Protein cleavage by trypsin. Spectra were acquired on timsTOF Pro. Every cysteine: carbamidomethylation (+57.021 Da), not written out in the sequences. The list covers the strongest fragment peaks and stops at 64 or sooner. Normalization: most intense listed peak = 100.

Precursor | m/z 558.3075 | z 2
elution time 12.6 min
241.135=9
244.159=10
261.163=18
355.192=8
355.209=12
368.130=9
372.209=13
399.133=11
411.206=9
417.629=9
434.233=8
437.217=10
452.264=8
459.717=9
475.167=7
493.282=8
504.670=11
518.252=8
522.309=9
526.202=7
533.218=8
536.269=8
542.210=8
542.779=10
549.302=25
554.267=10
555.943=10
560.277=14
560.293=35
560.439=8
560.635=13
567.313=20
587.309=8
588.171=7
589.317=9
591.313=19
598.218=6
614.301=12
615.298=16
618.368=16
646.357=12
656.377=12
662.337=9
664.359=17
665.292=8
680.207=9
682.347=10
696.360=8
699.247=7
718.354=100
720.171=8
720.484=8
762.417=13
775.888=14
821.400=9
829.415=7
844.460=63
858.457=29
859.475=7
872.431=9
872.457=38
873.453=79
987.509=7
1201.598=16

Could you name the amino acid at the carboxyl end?
Lysine, written K.

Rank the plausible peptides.
TRPPPPPEPK
ID confidence: 0.99
Close rivals: none found

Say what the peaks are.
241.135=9 n/a
244.159=10 y2
261.163=18 n/a
355.192=8 y3-H2O
355.209=12 b3
368.130=9 n/a
372.209=13 b7++
399.133=11 n/a
411.206=9 n/a
417.629=9 n/a
434.233=8 n/a
437.217=10 n/a
452.264=8 b4
459.717=9 n/a
475.167=7 n/a
493.282=8 n/a
504.670=11 n/a
518.252=8 n/a
522.309=9 n/a
526.202=7 n/a
533.218=8 n/a
536.269=8 n/a
542.210=8 n/a
542.779=10 n/a
549.302=25 p-H2O++
554.267=10 n/a
555.943=10 n/a
560.277=14 n/a
560.293=35 n/a
560.439=8 n/a
560.635=13 n/a
567.313=20 y5
587.309=8 n/a
588.171=7 n/a
589.317=9 n/a
591.313=19 n/a
598.218=6 n/a
614.301=12 n/a
615.298=16 n/a
618.368=16 a6
646.357=12 b6
656.377=12 n/a
662.337=9 n/a
664.359=17 y6
665.292=8 n/a
680.207=9 n/a
682.347=10 n/a
696.360=8 n/a
699.247=7 n/a
718.354=100 n/a
720.171=8 n/a
720.484=8 n/a
762.417=13 n/a
775.888=14 n/a
821.400=9 n/a
829.415=7 n/a
844.460=63 a8
858.457=29 y8
859.475=7 n/a
872.431=9 n/a
872.457=38 b8
873.453=79 n/a
987.509=7 n/a
1201.598=16 n/a

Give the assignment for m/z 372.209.
That peak, m/z 372.209, is b7++: the first 7 residues (TRPPPPP), charge 2+.

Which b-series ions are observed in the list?
b3, b4, b6, b7 and b8.

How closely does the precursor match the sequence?
The calculated m/z equals 558.3140; accordingly, the error equals -11.7 ppm.